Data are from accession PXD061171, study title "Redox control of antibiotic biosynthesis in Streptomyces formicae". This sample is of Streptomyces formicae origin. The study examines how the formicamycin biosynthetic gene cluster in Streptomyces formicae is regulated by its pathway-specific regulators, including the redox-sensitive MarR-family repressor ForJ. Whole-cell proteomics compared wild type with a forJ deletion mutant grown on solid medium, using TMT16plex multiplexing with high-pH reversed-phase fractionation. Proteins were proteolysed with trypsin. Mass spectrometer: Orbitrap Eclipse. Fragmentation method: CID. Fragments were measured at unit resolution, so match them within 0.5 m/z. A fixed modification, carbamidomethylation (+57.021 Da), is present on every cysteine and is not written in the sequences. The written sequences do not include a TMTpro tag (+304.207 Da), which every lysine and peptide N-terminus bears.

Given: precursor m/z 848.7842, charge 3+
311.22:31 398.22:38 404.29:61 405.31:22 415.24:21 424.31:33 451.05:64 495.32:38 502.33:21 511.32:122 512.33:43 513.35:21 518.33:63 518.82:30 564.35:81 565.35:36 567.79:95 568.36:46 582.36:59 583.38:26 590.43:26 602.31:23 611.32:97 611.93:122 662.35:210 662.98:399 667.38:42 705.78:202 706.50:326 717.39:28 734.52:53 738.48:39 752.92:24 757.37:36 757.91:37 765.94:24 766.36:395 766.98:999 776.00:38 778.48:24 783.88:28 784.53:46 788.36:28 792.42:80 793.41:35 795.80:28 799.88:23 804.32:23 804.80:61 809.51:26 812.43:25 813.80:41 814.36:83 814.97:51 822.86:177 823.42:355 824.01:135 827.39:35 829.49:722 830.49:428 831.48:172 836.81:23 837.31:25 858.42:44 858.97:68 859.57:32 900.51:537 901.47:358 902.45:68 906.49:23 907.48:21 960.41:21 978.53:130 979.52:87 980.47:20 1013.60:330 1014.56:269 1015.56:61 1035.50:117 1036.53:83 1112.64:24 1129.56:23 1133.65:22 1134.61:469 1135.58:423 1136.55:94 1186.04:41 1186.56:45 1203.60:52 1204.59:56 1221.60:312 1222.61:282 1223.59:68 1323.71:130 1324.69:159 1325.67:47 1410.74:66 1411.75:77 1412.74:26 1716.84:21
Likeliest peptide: VWDSWGVSPNVLAPTEDVLR
Confidence in the match: near certain
Modifications: only the fixed ones
Monoisotopic mass: 2543.3345 Da
Error: -1.5 ppm
Matched intensity: 57%
Backbone bonds with an ion: 12 of 19
Residues the ladder does not order: D3-S4, P9-N10, P14-E16, D17-R20
Ion assignments: 404.29 is b1 | 405.31 is b1 iso1 | 415.24 is y7++ | 502.33 is y4 | 567.79 is b7++ | 590.43 is b2 | 611.32 is b8++ | 662.35 is y12++ | 705.78 is y13++ | 766.36 is b11++ | 783.88 is y15++ | 792.42 is b4 | 793.41 is b4 iso1 | 812.43 is y7-NH3 | 814.36 is b12-H2O++ or b12-NH3++ | 823.42 is b12++ | 829.49 is y7 | 830.49 is y7 iso1 | 900.51 is y8 | 901.47 is y8 iso1 | 978.53 is b5 | 979.52 is b5 iso1 | 1013.60 is y9 | 1014.56 is y9 iso1 | 1035.50 is b6 | 1036.53 is b6 iso1 | 1112.64 is y10 | 1134.61 is b7 | 1135.58 is b7 iso1 | 1203.60 is b8-H2O | 1221.60 is b8 | 1222.61 is b8 iso1 | 1323.71 is y12 | 1410.74 is y13